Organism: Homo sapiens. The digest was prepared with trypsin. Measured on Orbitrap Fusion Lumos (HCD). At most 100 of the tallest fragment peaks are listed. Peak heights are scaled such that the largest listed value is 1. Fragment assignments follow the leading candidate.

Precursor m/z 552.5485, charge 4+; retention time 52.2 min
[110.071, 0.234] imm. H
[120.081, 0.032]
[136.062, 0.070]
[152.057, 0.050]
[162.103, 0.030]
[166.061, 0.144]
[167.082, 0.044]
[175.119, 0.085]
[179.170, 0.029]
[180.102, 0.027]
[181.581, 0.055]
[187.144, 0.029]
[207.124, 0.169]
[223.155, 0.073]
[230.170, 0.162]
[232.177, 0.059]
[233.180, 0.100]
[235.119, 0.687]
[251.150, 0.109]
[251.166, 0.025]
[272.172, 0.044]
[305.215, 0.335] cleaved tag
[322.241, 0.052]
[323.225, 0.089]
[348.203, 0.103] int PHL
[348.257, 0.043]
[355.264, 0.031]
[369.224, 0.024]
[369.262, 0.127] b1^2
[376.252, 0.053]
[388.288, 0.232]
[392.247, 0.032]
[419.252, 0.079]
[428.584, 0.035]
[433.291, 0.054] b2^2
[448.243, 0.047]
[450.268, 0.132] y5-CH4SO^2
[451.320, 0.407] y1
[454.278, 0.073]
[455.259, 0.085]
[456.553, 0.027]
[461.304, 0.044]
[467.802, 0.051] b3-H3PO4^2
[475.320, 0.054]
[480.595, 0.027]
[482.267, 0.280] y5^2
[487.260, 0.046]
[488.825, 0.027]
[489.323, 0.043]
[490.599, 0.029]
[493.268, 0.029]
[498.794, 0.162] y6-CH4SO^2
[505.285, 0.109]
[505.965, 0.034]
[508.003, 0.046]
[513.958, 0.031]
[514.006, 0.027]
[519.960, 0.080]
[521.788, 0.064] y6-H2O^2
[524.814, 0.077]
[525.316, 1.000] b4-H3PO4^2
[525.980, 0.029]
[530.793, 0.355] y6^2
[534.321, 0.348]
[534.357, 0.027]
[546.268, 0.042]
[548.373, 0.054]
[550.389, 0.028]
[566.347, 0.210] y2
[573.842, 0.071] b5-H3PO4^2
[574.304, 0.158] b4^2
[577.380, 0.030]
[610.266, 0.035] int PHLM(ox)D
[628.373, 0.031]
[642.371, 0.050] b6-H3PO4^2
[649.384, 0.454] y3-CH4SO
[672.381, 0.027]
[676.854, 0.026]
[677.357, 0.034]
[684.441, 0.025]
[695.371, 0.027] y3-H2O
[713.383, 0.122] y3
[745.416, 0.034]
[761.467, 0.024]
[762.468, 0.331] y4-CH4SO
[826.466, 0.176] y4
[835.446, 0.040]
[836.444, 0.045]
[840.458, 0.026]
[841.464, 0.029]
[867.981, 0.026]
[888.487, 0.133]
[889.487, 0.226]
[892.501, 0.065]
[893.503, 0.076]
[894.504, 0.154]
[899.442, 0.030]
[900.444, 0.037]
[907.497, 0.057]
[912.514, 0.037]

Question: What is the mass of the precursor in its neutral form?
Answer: Neutral mass = 4 × (m/z − 1.00728) = 2206.165 Da.

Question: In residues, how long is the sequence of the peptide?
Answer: Peptide length = 10 residues.

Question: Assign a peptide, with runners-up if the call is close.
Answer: (tmtpro)-K(tmtpro)QS(ph)DPHLM(ox)DK(tmtpro) 99%

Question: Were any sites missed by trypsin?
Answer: 1; cleavage was missed after K1.

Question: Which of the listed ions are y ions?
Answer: y1, y2, y3, y4, y5 and y6.